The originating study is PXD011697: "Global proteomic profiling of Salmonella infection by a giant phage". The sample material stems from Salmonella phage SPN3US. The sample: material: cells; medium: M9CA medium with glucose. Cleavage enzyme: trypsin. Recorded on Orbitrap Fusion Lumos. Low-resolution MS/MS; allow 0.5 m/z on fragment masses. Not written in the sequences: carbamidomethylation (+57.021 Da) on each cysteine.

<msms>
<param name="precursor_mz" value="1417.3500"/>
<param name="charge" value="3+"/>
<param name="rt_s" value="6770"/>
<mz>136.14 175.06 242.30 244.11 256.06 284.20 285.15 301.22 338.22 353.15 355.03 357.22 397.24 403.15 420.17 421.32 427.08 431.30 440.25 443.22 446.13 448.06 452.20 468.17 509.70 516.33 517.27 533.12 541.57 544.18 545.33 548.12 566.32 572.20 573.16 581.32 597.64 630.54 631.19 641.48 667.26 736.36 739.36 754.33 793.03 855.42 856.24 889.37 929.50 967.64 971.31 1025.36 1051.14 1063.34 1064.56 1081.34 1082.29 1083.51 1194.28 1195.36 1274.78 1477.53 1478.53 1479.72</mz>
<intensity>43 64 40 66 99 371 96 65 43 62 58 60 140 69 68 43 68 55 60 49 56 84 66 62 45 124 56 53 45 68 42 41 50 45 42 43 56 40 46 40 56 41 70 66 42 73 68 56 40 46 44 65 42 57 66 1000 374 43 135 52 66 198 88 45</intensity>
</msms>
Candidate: LGNYLSEQNISHDLLQDGFLDESLAPWLPETSTNNYR
Probability: 90%
Mods: none; Precursor error: +1.0 ppm; Explained intensity: 47%; Backbone bonds with an ion: 11 of 36; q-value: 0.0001; Order not fixed by the main ion series: L1-Y4, L5-A25, P26-W27, P29-E30
Peaks accounted for: 136.14: Imm-Y | 175.06: y1+ | 338.22: y2+ | 448.06: b4+ | 452.20: y3+ | 544.18: b5-NH3+ | 566.32: y4+ | 631.19: b6-NH3+ | 667.26: y5+ | 739.36: y12++ | 754.33: y6+ | 855.42: y7+ | 1063.34: y9-H2O+ | 1081.34: y9+ | 1082.29: y9+ 13C | 1194.28: y10+ | 1195.36: y10+ 13C | 1477.53: y12+ | 1478.53: y12+ 13C